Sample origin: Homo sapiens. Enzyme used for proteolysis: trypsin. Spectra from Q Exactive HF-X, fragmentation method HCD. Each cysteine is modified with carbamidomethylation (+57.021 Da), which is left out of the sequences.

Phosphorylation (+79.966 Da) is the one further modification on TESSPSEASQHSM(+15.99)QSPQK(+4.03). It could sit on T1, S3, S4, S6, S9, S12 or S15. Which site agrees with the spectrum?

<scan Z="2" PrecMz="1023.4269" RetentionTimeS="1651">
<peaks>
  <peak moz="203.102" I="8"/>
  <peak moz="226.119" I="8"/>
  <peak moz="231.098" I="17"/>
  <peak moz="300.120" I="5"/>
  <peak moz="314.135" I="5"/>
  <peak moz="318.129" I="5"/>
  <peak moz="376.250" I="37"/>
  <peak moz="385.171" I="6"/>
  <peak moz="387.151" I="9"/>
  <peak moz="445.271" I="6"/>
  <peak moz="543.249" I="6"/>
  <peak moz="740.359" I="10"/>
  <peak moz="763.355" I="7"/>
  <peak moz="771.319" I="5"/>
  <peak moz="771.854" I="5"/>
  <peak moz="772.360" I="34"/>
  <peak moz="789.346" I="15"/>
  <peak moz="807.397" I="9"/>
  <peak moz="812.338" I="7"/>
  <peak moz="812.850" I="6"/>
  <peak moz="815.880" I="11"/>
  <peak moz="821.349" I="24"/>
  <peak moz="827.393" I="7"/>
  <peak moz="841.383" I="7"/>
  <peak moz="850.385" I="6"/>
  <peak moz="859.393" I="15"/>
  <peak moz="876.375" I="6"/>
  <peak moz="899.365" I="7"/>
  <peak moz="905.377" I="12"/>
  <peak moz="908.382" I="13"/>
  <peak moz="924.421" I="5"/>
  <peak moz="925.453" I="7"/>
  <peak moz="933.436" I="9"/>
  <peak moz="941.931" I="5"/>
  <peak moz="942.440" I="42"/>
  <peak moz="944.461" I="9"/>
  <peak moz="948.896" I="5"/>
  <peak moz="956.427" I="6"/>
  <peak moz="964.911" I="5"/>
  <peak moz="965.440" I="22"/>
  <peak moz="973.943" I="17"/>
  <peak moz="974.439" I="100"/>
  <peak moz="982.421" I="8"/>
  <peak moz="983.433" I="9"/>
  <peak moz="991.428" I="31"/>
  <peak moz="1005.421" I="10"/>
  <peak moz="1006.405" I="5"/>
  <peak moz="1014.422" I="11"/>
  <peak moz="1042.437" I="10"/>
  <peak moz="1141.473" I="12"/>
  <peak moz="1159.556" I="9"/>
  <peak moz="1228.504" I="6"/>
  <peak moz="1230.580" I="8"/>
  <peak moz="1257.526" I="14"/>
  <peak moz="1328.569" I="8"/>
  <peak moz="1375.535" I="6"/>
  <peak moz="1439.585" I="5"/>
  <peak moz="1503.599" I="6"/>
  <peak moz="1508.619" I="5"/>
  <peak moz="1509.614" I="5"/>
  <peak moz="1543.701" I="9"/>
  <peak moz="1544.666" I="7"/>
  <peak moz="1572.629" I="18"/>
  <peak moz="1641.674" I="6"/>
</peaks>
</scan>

site: S15 | peptide: TESSPSEASQHSM(+15.99)QS(+79.97)PQK(+4.03). The fragment evidence, y4+ at 543.249, b12+ at 1228.504 and b13+ at 1375.535, agrees with S15 but not with S12. Localization to S15 is in line with y7+ at 905.377, y8+ at 1042.437 and b11+ at 1141.473; localization to S9 is not. The evidence from y7+ at 905.377, b11+ at 1141.473 and y10+ at 1257.526 fits S15 and not S6.

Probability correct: 99%
Interpreted peaks: a2+ = 203.102 | int(PQ) = 226.119 | b2+ = 231.098 | b3-H2O+ = 300.120 | int(PSE) = 314.135 | b3+ = 318.129 | y3+ = 376.250 | int(PSEA) = 385.171 | b4-H2O+ = 387.151 | y4-H3PO4+ = 445.271 | y4+ = 543.249 | b8-H2O+ = 771.319 | y14-H3PO4++ = 772.360 | y14-CH4SO++ = 789.346 | y7-H3PO4+ = 807.397 | y14-H2O++ = 812.338 | y14-NH3++ = 812.850 | y15-H3PO4++ = 815.880 | y14++ = 821.349 | y16-H3PO4++ = 859.393 | b9+ = 876.375 | b17-H3PO4++ = 899.365 | y7+ = 905.377 | y16++ = 908.382 | y8-H3PO4+ = 944.461 | precursor-H3PO4++ = 974.439 | precursor-CH4SO++ = 991.428 | precursor-H2O++ = 1014.422 | y8+ = 1042.437 | b11+ = 1141.473 | y10-H3PO4+ = 1159.556 | b12+ = 1228.504 | y11-H3PO4+ = 1230.580 | y10+ = 1257.526 | y11+ = 1328.569 | b13+ = 1375.535 | y12-H2O+ = 1439.585 | b14+ = 1503.599 | y14-H3PO4+ = 1543.701 | b15-H3PO4+ = 1572.629 | y14+ = 1641.674